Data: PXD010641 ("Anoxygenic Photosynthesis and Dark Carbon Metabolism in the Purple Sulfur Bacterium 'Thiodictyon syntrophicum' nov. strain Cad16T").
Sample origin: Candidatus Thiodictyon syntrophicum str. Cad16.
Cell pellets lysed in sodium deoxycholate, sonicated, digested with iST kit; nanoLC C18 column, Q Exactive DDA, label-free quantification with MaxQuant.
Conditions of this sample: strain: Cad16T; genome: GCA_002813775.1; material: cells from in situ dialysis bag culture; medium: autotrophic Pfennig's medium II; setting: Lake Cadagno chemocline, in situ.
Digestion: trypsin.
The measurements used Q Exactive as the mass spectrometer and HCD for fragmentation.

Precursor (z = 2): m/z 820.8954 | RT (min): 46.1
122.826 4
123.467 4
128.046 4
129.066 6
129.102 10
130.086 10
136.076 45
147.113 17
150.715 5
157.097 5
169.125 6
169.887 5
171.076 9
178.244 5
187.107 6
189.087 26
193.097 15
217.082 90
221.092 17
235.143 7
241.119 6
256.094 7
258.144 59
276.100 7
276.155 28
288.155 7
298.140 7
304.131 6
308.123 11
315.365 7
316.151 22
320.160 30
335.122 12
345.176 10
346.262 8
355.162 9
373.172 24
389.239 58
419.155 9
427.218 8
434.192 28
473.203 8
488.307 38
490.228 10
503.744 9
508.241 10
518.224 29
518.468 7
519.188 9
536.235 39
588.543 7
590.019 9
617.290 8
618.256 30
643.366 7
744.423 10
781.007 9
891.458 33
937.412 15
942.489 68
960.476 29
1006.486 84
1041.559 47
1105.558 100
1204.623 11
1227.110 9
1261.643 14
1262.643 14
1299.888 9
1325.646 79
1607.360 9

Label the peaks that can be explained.
y1 +K = 147.113 | y2 +E = 276.155 | y3 +I = 389.239 | y4 +V = 488.307 | y6 +QQ = 744.423 | y7 +M(ox) = 891.458 | y8 +D = 1006.486 | y8 2+ = 503.744 | y9 +V = 1105.558 | y11 +GY = 1325.646 | b2 +TD = 217.082 | b3 +V = 316.151 | b4 +G = 373.172 | b5 +Y = 536.235 | y1-H2O = 129.102 | y1-NH3 = 130.086 | y2-H2O = 258.144 | y8-CH4SO = 942.489 | y9-CH4SO = 1041.559 | y10-CH4SO = 1204.623 | y11-CH4SO = 1261.643 | b3-H2O = 298.140 | b4-H2O = 355.162 | b5-H2O = 518.224 | b6-H2O = 617.290 | a2 = 189.087 | a3 = 288.155 | a4 = 345.176 | a5 = 508.241 | int. VG = 157.097 | int. GY-CO = 193.097 | int. GY = 221.092 | int. M(ox)Q = 276.100 | int. VGY = 320.160 | int. DM(ox)QQ = 519.188 | imm. Y = 136.076 | y11-CH4SO M+1 = 1262.643

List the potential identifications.
TDVGYVDM(ox)QQVIEK (prob. 99%)

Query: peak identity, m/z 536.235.
At m/z 536.235 the ion is b5, which denotes the first 5 residues (TDVGY), charge 1+.

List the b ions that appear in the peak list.
b2, b3, b4 and b5.

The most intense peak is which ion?
The ion y9 gives the peak at m/z 1105.558; it corresponds to the last 9 residues (VDMQQVIEK), charge 1+.